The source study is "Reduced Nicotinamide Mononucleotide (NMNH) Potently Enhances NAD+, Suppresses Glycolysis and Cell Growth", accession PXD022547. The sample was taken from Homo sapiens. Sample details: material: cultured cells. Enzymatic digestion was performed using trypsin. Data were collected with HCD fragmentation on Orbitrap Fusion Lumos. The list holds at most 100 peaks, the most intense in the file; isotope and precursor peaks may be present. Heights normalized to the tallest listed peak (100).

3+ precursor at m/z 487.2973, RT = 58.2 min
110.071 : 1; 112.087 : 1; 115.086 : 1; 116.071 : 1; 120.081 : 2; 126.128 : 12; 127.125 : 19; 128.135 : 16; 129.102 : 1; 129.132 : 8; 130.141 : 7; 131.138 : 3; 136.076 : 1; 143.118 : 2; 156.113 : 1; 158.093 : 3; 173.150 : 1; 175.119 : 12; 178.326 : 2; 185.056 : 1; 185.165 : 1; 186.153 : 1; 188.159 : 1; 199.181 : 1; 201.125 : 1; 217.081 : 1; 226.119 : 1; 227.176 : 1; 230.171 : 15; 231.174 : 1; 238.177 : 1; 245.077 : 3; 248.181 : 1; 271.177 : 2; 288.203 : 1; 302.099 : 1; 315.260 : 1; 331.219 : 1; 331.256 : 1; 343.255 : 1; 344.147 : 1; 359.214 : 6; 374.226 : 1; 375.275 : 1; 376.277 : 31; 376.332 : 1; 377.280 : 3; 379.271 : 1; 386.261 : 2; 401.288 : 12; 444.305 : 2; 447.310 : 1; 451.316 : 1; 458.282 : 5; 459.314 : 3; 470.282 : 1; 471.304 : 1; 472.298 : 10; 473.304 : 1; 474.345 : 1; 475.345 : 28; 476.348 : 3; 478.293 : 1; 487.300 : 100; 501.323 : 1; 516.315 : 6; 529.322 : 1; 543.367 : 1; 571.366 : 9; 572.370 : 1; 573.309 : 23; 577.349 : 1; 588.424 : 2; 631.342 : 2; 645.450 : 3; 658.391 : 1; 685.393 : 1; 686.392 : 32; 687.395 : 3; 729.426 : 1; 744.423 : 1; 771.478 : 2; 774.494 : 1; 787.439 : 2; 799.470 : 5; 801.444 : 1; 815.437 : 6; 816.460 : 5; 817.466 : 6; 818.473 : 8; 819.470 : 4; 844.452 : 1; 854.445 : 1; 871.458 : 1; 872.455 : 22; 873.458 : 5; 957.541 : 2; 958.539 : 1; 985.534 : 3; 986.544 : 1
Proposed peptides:
* [+229.1629]-ELVDEGLVK[+229.1629], confident, 99%
Calculated monoisotopic mass: 1458.8699 Da | Precursor mass error: +0.1 ppm | Intensity explained: 73% | Neutral mass: 1458.870 Da
Peak assignments:
| m/z | ion |
|---|---|
| 376.277 | y1 |
| 475.345 | y2 |
| 238.177 | y2(2+) |
| 588.424 | y3 |
| 645.450 | y4 |
| 774.494 | y5 |
| 359.214 | b1 |
| 472.298 | b2 |
| 571.366 | b3 |
| 686.392 | b4 |
| 815.437 | b5 |
| 872.455 | b6 |
| 985.534 | b7 |
| 854.445 | b6-18 |
| 331.219 | a1 |
| 444.305 | a2 |
| 543.367 | a3 |
| 787.439 | a5 |
| 957.541 | a7 |
| 487.300 | precursor(3+) |
| 217.081 | int DE-28 |
| 245.077 | int DE |
| 302.099 | int DEG |
| 344.147 | int VDE |
| 230.171 | whole tag |
| 126.128 | tag reporter |
| 127.125 | tag reporter |
| 128.135 | tag reporter |
| 129.132 | tag reporter |
| 130.141 | tag reporter |
| 131.138 | tag reporter |
| 231.174 | whole tag 13C |
| 377.280 | y1 13C |
| 473.304 | b2 13C |
| 476.348 | y2 13C |
| 572.370 | b3 13C |
| 687.395 | b4 13C |
| 873.458 | b6 13C |
| 958.539 | a7 13C |
| 986.544 | b7 13C |